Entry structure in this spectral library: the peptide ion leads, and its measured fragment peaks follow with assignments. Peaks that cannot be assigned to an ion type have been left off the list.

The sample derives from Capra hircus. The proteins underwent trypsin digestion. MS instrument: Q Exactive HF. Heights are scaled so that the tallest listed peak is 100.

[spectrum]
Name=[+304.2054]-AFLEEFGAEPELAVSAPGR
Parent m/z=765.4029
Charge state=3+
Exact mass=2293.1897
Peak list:
[101.0710]=9 <internal GA-CO>
[102.0549]=71 <imm. E>
[129.0659]=14 <internal GA>
[175.1192]=23 <y1>
[199.1079]=45 <internal EP-CO>
[201.0878]=10 <internal AE>
[205.0974]=15 <internal FG>
[227.1029]=100 <internal EP>
[243.1354]=9 <internal LE>
[259.0941]=8 <internal EE>
[312.1659]=52 <y3-NH3>
[329.1932]=47 <y3>
[340.1879]=38 <internal PEL>
[376.2453]=74 <b1>
[400.2307]=30 <y4>
[411.2242]=20 <internal PELA>
[487.2626]=71 <y5>
[495.3183]=22 <a2>
[523.3144]=76 <b2>
[586.3311]=55 <y6>
[608.4014]=12 <a3>
[636.3984]=61 <b3>
[657.3687]=68 <y7>
[770.4529]=44 <y8>
[866.4889]=13 <a5>
[894.4838]=97 <b5>
[899.4962]=22 <y9>
[996.5483]=97 <y10>
[1041.5488]=16 <b6>
[1098.5736]=28 <b7>
[1125.5842]=6 <y11>
[1169.6061]=17 <b8>
[1253.6448]=8 <y13>
[1298.6522]=20 <b9>
Conf.: 99%